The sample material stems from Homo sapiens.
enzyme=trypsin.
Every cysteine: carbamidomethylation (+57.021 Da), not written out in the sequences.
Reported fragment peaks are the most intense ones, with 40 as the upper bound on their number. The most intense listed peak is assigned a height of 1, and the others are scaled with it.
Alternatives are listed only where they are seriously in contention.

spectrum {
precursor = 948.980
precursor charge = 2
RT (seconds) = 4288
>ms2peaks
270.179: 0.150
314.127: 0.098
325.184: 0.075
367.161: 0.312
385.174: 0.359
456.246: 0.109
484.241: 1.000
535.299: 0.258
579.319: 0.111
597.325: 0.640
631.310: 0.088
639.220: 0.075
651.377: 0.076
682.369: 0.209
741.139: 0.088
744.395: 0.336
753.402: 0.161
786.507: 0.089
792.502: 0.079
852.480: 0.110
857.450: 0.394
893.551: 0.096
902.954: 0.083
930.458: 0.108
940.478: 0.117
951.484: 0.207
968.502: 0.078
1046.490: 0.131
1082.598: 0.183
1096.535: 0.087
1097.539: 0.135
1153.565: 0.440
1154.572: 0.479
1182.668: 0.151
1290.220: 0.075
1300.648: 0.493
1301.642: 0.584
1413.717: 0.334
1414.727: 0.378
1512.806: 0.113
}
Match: DPTAVIFGEDVAFGGVFR [near certain, 99%]
Calculated monoisotopic mass: 1895.9418 Da; Cleavages seen: 10 of 17; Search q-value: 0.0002; From protein: 2-oxoisovalerate dehydrogenase subunit beta, mitochondrial (BCKDHB, P21953); Residues: 88-105; Stretches of unproven order: D1-A4, G14-R18
Fragment matches: 484.241 = b5, 597.325 = b6, 1154.572 = y11 iso1, 1153.565 = y11, 1414.727 = y13 iso1, 385.174 = b4, 744.395 = b7, 1413.717 = y13, 367.161 = b4-H2O, 535.299 = y5, 682.369 = y6, 753.402 = y7, 579.319 = b6-H2O, 852.480 = y8, 456.246 = a5, 930.458 = b9, 1096.535 = y10